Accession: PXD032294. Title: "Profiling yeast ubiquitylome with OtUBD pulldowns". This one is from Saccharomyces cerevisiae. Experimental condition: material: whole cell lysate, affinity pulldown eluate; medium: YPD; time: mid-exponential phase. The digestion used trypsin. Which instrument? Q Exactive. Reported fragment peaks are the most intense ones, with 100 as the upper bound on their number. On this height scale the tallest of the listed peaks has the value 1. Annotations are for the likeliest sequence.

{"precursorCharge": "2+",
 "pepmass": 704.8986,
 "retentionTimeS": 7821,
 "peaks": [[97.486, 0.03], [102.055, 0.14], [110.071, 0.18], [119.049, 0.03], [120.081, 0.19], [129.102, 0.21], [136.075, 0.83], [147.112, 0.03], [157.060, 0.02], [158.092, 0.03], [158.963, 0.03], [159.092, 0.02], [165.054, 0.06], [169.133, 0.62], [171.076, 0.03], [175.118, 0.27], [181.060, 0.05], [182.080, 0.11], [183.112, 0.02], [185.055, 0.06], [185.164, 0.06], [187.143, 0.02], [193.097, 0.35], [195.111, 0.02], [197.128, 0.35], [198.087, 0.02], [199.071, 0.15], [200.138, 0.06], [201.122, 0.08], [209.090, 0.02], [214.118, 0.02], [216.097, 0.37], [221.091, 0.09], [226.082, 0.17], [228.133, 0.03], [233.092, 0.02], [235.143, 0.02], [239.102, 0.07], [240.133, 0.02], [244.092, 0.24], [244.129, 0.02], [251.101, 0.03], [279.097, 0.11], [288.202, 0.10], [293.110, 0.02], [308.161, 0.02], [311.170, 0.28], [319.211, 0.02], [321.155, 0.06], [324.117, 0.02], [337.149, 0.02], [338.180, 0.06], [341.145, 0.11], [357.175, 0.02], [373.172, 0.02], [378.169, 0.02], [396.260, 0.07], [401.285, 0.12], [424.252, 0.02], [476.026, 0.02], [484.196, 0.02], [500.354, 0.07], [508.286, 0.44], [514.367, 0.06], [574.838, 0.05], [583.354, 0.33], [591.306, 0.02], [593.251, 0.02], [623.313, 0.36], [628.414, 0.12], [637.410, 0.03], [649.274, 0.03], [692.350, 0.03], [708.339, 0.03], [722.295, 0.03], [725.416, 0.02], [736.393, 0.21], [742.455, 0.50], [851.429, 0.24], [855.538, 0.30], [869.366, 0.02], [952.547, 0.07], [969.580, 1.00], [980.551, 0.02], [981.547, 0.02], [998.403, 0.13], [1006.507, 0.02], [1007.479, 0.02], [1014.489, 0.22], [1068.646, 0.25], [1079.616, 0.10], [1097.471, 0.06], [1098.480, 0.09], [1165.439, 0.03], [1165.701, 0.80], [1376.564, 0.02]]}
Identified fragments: E immonium (102.055) | y1-NH3 (158.092) | int(PV-CO) (169.133) | y1 (175.118) | int(PV) (197.128) | int(NI-CO) (200.138) | int(VN) (214.118) | a2 (216.097) | b2-H2O (226.082) | int(NI) (228.133) | b2 (244.092) | y2 (288.202) | int(PVN) (311.170) | b3-NH3 (324.117) | b3 (341.145) | y3 (401.285) | int(PVNI) (424.252) | y4 (514.367) | y10-NH3^2+ (574.838) | y10^2+ (583.354) | y5 (628.414) | y6 (742.455) | y7 (855.538) | y8-NH3 (952.547) | y8 (969.580) | y9 (1068.646) | y10 (1165.701)
ID: NEPVNINNLLLR, probability 99%
Formula: C61H105N19O19 | Calculated mass: 1407.7834 Da | Error: -0.5 ppm | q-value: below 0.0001 | From protein: Phospholipid-transporting ATPase DNF2 (DNF2, Q12675) | Location: 542-553 | Species: Saccharomyces cerevisiae | Order not fixed by the main ion series: N1-E2